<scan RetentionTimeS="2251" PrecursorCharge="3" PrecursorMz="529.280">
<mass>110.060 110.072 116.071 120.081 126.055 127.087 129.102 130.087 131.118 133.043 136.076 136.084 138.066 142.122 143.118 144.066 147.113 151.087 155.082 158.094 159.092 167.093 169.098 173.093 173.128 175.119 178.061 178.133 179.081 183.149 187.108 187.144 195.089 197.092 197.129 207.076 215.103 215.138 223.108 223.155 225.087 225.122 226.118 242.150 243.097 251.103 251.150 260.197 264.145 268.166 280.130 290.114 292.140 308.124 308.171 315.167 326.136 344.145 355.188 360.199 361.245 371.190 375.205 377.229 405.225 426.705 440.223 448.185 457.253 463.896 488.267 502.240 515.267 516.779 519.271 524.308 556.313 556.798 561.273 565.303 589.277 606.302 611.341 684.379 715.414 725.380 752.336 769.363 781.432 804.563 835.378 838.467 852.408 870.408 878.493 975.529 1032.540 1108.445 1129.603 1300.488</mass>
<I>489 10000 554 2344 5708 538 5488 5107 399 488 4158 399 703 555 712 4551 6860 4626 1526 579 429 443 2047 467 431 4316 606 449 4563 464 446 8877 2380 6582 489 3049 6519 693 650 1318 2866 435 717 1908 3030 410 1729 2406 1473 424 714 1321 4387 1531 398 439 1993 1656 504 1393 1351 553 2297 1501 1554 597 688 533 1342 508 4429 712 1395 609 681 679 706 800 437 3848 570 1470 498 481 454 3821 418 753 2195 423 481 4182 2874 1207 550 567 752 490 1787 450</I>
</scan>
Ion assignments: immonium H at 110.07; int. TI-CO at 187.14; y1+ at 147.11; a2+ at 215.10; y1-H2O+ at 129.10; y1-NH3+ at 130.09; a1+ at 144.07; y8++ at 488.27; int. PGH at 292.14; y7+ at 838.47; immonium Y at 136.08; y10++ at 565.30; y6+ at 725.38; b2+ at 243.10; b2-H2O+ at 225.09; y2+ at 260.20; int. GH at 195.09; b3-H2O+ at 326.14; y10+ at 1129.60; int. HL at 251.15; b3+ at 344.15; int. IPGH at 405.23; int. PG at 155.08; int. PGHLNS at 606.30; y3+ at 361.25; int. HL-CO at 223.16; y9+ at 1032.54; int. TI at 215.14; int. PGHLN at 519.27; y4+ at 524.31; int. SY-CO at 223.11; y9++ at 516.78; y8+ at 975.53; int. PG-CO at 127.09; y5+ at 611.34; int. TI-H2O at 197.13; int. AT at 173.09; int. GH-CO at 167.09; int. LNS at 315.17; int. IPG at 268.17; int. SY at 251.10; int. GHL at 308.17
Putative peptide: (ac)-EATIPGHLNSYTIK
Match probability: 99%
Modifications: acetylation on the N-terminus
Formula: C71H112N18O23
Calculated mass: 1584.8148 Da
Share of listed intensity explained: 59%
Organism: Homo sapiens
Precursor neutral mass: 1584.818 Da
Residues the ladder does not order: E1-A2

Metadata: Sample organism: Homo sapiens. The study profiles the proteome of extracellular vesicles (exosomes) released by four Merkel cell carcinoma cell lines, to find vesicle proteins shared across lines and linked to motility, metastasis and tumour progression. Vesicles from each cell line were analysed in a single initial run and in two further triplicate series. Protease: trypsin. Fragmented by HCD.